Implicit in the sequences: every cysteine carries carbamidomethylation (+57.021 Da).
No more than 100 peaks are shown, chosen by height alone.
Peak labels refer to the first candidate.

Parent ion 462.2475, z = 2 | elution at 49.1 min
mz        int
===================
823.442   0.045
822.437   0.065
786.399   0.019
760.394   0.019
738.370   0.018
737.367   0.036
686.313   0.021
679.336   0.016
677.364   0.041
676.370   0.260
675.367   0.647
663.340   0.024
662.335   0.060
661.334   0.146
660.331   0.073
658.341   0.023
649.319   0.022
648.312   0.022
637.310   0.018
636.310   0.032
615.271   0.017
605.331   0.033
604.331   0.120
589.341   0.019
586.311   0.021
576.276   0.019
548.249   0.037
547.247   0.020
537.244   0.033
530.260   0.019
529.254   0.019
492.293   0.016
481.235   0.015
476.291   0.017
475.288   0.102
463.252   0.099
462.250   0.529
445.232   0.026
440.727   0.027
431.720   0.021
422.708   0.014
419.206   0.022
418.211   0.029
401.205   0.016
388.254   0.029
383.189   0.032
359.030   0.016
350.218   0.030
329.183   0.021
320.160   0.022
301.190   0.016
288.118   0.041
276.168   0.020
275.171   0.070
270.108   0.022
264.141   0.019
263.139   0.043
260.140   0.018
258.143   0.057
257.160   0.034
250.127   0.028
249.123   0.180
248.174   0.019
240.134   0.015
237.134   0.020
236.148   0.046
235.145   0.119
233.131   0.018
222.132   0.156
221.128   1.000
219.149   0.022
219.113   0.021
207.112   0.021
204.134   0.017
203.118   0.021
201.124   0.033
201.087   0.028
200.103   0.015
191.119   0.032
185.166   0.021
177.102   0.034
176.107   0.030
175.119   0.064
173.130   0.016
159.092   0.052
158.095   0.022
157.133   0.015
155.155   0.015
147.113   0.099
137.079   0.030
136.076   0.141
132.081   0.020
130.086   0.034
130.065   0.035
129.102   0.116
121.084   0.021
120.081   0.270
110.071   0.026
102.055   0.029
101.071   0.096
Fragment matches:
147.113 → y1
275.171 → y2
388.254 → y3
475.288 → y4
604.331 → y5
675.367 → y6
822.437 → y7
249.123 → b2
320.160 → b3
649.319 → b6
129.102 → y1-H2O
130.086 → y1-NH3
257.160 → y2-H2O
258.143 → y2-NH3
658.341 → y6-NH3
329.183 → y6-H2O++
221.128 → a2
173.130 → internal SL-CO
191.119 → internal FA-CO
201.087 → internal AE
201.124 → internal SL
219.113 → internal FA
270.108 → internal AES-H2O
288.118 → internal AES
401.205 → internal AESL
101.071 → imm Q
102.055 → imm E
120.081 → imm F
121.084 → imm F iso1
222.132 → a2 iso1
250.127 → b2 iso1
476.291 → y4 iso1
605.331 → y5 iso1
676.370 → y6 iso1
823.442 → y7 iso1
Match: TFAESLQK (99%)
PTMs: none | Error: +4.8 ppm | Intensity explained: 60% | Backbone bonds with an ion: 7 of 7 | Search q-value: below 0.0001 | Neutral mass: 922.480 Da | Order taken from the database: none

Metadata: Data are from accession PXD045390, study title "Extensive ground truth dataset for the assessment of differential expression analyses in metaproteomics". Proteolytic enzyme: trypsin. Acquisition: HCD on Orbitrap Exploris 480.